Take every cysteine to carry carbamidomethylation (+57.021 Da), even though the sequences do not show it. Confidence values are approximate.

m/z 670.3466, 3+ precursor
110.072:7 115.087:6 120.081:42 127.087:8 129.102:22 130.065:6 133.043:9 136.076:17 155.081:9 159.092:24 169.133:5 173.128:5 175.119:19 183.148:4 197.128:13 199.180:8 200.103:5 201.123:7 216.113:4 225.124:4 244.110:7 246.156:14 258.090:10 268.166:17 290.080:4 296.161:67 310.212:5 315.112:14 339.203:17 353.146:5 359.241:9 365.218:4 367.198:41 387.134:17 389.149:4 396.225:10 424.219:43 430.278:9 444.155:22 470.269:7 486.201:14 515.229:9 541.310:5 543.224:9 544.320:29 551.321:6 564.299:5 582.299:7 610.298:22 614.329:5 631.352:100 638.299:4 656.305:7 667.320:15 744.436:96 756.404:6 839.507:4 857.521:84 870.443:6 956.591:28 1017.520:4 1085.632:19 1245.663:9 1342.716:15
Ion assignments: internal GP-CO 127.087, imm(C(cam)) 133.043, internal GP 155.081, imm(W) 159.092, internal LS-CO 173.128, y(1)+ 175.119, a(2)+ 197.128, internal AAG 200.103, internal LS 201.123, internal GW-CO 216.113, b(2)+ 225.124, internal GW 244.110, y(2)+ 246.156, internal PC 258.090, a(3)+ 268.166, internal CE 290.080, b(3)+ 296.161, internal GPC 315.112, a(4)+ 339.203, y(3)+ 359.241, b(4)+ 367.198, internal PCE 387.134, internal CEV 389.149, a(5)+ 396.225, b(5)+ 424.219, y(4)+ 430.278, internal GPCE 444.155, internal PCEV 486.201, y(5)+ 544.320, a(6)+ 582.299, b(6)+ 610.298, y(6)-NH3+ 614.329, y(6)+ 631.352, b(7)+ 667.320, y(7)+ 744.436, y(8)-H2O+ 839.507, y(8)+ 857.521, y(9)+ 956.591, y(10)+ 1085.632, y(11)+ 1245.663, y(12)+ 1342.716
Match: (-17.03)-QLAAGWGPCEVLLSNALAR - 0.99
Precursor mass error: -1.0 ppm | Intensity explained: 81% | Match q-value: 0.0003

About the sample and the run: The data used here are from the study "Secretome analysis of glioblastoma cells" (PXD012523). The sample was prepared from Homo sapiens. The proteins were cleaved with trypsin. MS used: Q Exactive.